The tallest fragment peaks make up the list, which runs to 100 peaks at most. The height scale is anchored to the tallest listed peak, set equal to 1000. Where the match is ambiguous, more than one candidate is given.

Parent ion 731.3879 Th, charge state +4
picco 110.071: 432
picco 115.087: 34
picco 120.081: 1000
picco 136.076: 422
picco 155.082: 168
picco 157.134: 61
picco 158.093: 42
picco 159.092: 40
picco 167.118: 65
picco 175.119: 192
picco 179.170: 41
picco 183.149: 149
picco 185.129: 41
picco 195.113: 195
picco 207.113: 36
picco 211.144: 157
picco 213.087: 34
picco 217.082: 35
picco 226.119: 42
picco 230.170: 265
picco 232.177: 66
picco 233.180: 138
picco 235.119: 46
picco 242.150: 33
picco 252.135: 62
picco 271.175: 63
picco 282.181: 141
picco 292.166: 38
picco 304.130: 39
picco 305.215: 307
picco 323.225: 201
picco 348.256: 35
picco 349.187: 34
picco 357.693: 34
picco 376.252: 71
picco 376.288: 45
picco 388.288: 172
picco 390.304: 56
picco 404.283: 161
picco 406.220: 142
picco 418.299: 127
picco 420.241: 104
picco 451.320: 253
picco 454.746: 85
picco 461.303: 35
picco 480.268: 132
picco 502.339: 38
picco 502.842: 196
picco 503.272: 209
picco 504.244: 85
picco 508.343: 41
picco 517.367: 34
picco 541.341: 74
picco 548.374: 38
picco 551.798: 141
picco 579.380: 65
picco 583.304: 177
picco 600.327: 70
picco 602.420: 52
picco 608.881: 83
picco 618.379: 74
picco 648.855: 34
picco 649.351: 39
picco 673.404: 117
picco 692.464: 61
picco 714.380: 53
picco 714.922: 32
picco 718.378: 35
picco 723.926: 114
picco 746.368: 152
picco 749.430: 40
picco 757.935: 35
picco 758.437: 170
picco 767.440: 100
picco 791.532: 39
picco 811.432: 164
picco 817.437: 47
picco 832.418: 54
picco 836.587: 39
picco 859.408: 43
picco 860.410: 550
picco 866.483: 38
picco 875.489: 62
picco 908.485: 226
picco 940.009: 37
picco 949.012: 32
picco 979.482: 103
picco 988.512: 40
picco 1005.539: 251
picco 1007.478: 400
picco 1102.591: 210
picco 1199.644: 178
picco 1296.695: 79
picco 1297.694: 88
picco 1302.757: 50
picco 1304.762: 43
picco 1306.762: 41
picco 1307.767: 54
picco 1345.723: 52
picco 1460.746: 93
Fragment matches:
175.119  y1 +R
480.268  y4 +PHA
714.380  y6 +PH
357.693  y6 2+
811.432  y7 +P
406.220  y7 2+
908.485  y8 +P
454.746  y8 2+
1005.539  y9 +P
503.272  y9 2+
1102.591  y10 +P
551.798  y10 2+
1199.644  y11 +P
600.327  y11 2+
1296.695  y12 +P
648.855  y12 2+
420.241  b1 +[TMTpro]-D
583.304  b2 +Y
746.368  b3 +Y
860.410  b4 +N
1007.478  b5 +F
158.093  y1-NH3
988.512  y9-NH3
718.378  a3
832.418  a4
979.482  a5
155.082  int(GP)
157.134  int(LA-CO)
167.118  int(PP-CO)
183.149  int(PL-CO)
185.129  int(LA)
195.113  int(PP)
211.144  int(PL)
226.119  int(AGP)
235.119  int(PH)
242.150  int(LAG)
252.135  int(GPP)
282.181  int(PLA)
292.166  int(PPP)
349.187  int(GPPP)
110.071  imm(H)
120.081  imm(F)
136.076  imm(Y)
305.215  tag ion
649.351  y12 2+ isotope
1297.694  y12 isotope
Ranking:
  [TMTpro]-DYYNFPLALAGPPPPPPPPHPHAR: 99%
PTMs: a TMTpro tag on the N-terminus
Chemical formula: C134[13C]7H201N33[15N]2O33
Precursor mass error: -2.6 ppm
Share of listed intensity explained: 64%
Cleavages seen: 14 of 23

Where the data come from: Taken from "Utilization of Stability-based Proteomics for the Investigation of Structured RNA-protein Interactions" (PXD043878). The sample was prepared from Homo sapiens. Conditions of this sample: strain: LNCaP; material: nuclear lysate. Protease: trypsin. Instrument = Orbitrap Exploris 480; fragmentation = HCD.